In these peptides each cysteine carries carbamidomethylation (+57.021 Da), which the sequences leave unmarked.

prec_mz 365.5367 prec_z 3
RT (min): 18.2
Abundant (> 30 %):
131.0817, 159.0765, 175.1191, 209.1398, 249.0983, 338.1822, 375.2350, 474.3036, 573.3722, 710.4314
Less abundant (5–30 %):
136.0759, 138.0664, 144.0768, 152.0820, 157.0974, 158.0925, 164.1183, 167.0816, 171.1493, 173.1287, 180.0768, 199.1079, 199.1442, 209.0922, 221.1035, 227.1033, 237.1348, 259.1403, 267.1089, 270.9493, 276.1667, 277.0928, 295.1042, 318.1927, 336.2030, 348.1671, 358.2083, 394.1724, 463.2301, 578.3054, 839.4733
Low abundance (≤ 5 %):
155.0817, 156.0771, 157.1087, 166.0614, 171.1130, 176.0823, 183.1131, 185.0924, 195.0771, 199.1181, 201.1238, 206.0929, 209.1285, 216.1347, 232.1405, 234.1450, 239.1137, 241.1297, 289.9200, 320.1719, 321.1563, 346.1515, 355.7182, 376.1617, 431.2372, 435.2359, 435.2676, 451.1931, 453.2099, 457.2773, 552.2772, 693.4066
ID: ASPEHVVVTR
Probability correct: 0.99
Modified residues: none | Molecular formula: C47H79N15O15 | Theoretical neutral mass: 1093.5880 Da | Error: +0.2 ppm | Backbone bonds with an ion: 8 of 9 | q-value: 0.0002 | Organism: Equus caballus
Labelled peaks: 131.0817 a2, 157.0974 internal-SP-CO, 157.1087 y1-H2O, 158.0925 y1-NH3, 159.0765 b2, 167.0816 internal-SP-H2O, 171.1493 internal-VV-CO, 173.1287 internal-VT-CO, 175.1191 y1, 183.1131 internal-VT-H2O, 185.0924 internal-SP, 199.1079 internal-PE-CO, 199.1442 internal-VV, 201.1238 internal-VT, 209.0922 internal-PE-H2O, 209.1398 internal-HV-CO, 227.1033 internal-PE, 237.1348 internal-HV, 239.1137 internal-EH-CO, 249.0983 internal-EH-H2O, 259.1403 y2-NH3, 267.1089 internal-EH, 276.1667 y2, 336.2030 internal-HVV, 355.7182 y6²⁺, 358.2083 y3-NH3, 375.2350 y3, 451.1931 internal-SPEH, 457.2773 y4-NH3, 463.2301 internal-PEHV, 474.3036 y4, 573.3722 y5, 693.4066 y6-NH3, 710.4314 y6, 839.4733 y7

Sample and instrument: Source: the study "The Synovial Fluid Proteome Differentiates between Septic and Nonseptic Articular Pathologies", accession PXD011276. The sample was sourced from Equus caballus. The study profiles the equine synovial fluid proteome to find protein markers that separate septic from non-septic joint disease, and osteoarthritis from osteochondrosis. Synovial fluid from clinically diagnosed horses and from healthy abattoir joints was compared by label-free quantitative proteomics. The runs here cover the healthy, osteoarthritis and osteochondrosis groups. Sample conditions: material: synovial fluid; health: healthy; collection: post mortem, abattoir; extract: ProteoMiner low-abundance protein enrichment, on-bead tryptic digest. Proteolysis: trypsin. Instrument = Q Exactive.